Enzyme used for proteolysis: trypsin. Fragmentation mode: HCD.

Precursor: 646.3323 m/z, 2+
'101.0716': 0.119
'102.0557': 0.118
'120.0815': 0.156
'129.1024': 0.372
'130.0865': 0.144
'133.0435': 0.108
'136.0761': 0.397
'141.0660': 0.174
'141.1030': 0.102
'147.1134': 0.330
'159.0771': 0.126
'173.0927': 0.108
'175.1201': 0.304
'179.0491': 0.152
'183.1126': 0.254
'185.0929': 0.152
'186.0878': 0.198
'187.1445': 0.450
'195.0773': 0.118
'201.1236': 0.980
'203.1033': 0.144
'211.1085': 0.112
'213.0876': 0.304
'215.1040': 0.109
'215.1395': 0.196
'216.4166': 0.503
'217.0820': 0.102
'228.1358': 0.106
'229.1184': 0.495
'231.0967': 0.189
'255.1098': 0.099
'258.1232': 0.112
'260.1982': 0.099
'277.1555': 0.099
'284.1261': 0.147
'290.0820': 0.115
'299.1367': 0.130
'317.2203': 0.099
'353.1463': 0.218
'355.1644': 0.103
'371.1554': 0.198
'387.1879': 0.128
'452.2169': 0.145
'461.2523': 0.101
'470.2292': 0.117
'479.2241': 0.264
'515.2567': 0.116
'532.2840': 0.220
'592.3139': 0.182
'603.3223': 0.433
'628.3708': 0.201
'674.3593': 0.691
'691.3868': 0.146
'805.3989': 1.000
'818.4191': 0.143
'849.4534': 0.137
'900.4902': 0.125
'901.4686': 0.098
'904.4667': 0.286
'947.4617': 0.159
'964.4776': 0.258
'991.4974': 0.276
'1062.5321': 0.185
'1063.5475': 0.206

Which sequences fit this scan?
EVVDGTVIAM[Oxidation]NK
Est. probability: 99%
Not ruled out: nothing close

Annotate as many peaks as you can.
a1 102.0557 | y1-H2O 129.1024 | y1-NH3 130.0865 | y1 147.1134 | a2 201.1236 | b2-H2O 211.1085 | b2 229.1184 | y4 479.2241 | y10++ 532.2840 | y5 592.3139 | y6-NH3 674.3593 | y6 691.3868 | y8 849.4534 | y9-NH3 947.4617 | y9 964.4776 | y10 1063.5475

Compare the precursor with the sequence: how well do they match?
Calculation gives m/z 646.3318, hence an error of +0.8 ppm.

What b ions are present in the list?
b2.

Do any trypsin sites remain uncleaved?
None.